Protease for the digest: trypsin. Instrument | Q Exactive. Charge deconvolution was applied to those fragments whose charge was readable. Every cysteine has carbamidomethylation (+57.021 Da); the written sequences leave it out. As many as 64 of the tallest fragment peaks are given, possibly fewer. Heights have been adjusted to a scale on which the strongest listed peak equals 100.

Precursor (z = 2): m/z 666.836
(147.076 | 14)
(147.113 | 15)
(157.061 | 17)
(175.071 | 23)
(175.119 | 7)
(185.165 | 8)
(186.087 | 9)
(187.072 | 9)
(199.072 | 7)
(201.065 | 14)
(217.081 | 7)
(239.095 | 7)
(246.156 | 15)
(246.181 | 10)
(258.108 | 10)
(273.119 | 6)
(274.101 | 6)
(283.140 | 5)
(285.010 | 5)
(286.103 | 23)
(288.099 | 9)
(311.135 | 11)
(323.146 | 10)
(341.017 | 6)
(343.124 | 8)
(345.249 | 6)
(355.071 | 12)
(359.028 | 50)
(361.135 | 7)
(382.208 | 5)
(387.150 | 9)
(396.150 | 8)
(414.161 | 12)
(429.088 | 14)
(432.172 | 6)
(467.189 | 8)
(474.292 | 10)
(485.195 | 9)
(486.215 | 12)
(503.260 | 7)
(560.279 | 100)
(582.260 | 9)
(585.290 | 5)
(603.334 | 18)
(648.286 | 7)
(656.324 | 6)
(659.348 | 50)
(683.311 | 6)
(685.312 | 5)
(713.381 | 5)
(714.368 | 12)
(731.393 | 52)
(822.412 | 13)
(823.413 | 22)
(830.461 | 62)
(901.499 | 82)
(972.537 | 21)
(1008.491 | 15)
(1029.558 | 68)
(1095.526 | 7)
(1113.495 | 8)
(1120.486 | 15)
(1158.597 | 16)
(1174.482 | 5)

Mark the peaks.
147.113 = y1, 246.181 = y2, 345.249 = y3, 474.292 = y4, 603.334 = y5, 731.393 = y6, 830.461 = y7, 901.499 = y8, 972.537 = y9, 1029.558 = y10, 1158.597 = y11, 175.071 = b2, 361.135 = b4, 432.172 = b5, 713.381 = y6-H2O, 714.368 = y6-NH3, 157.061 = b2-H2O, 286.103 = b3-H2O, 343.124 = b4-H2O, 414.161 = b5-H2O, 485.195 = b6-H2O, 147.076 = a2, 187.072 = int EG, 199.072 = int SE-H2O, 217.081 = int SE, 258.108 = int QE, 274.101 = int SEG, 387.150 = int QEE, 486.215 = int VQEE

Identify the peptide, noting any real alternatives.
{"SSEGAAVQEEVVK": "almost certain"}

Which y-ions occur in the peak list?
y1, y2, y3, y4, y5, y6, y7, y8, y9, y10 and y11.